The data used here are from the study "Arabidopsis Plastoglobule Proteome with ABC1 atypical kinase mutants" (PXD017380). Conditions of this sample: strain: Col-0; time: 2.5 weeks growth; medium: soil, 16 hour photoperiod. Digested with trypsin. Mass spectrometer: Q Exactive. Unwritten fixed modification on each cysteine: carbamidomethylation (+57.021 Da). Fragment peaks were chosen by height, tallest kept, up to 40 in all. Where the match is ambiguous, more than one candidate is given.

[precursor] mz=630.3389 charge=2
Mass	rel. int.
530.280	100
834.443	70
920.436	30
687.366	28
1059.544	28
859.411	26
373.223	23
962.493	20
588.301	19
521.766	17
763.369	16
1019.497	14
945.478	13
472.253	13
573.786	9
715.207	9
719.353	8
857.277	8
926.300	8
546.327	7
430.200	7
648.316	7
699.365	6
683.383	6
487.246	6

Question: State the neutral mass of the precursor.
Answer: 1258.663 Da, obtained as 2 × (m/z − 1.00728).

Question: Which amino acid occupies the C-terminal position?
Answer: It is lysine (K).

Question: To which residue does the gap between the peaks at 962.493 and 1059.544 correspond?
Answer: gap=97.051; residue=proline (P); residue mass=97.053

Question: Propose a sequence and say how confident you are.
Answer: ISPQFVTNPEK
Confidence: 99%
Runners-up: none

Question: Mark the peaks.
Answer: PQFV internal 472.253, y4 487.246, y9-NH3^2+ 521.766, y9^2+ 530.280, y10^2+ 573.786, y5 588.301, y6 687.366, y7 834.443, y8-NH3 945.478, y8 962.493, y9 1059.544